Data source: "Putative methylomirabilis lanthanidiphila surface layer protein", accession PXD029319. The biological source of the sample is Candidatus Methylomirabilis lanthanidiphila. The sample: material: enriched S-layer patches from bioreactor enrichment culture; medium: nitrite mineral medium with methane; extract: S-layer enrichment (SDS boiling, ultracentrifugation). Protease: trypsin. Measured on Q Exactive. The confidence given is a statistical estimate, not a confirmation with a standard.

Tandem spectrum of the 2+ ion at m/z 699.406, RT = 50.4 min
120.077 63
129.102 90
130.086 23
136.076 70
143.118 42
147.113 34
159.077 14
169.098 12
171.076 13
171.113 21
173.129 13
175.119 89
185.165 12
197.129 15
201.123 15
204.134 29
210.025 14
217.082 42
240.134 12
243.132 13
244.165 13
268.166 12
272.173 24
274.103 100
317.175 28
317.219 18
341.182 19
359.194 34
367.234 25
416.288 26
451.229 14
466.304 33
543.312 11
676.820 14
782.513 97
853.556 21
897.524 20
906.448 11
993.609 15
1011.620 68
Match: TDGIGTAPGLVVIGK
Est. probability: 99%
Modified residues: none | Molecular formula: C62H108N16O20 | Calculated mass: 1396.7926 Da | Matched intensity: 51% | Bond coverage: 9 of 14 | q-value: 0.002 | Protein: IPTL-CTERM protein sorting domain-containing protein (MELA_00855, A0A564ZIL9) | Protein positions: 191-205 | Taxon: Candidatus Methylomirabilis | Neutral mass: 1396.797 Da | Termini: one end was not made by the enzyme | Stretches of unproven order: T1-D2, G5-T6, P8-V11
Peak labels:
129.102 → y1-H2O
130.086 → y1-NH3
147.113 → y1
204.134 → y2
217.082 → b2
268.166 → int. PGL
274.103 → b3
317.219 → y3
367.234 → int. PGLV
416.288 → y4
466.304 → int. PGLVV
782.513 → y8
853.556 → y9
993.609 → y11-H2O
1011.620 → y11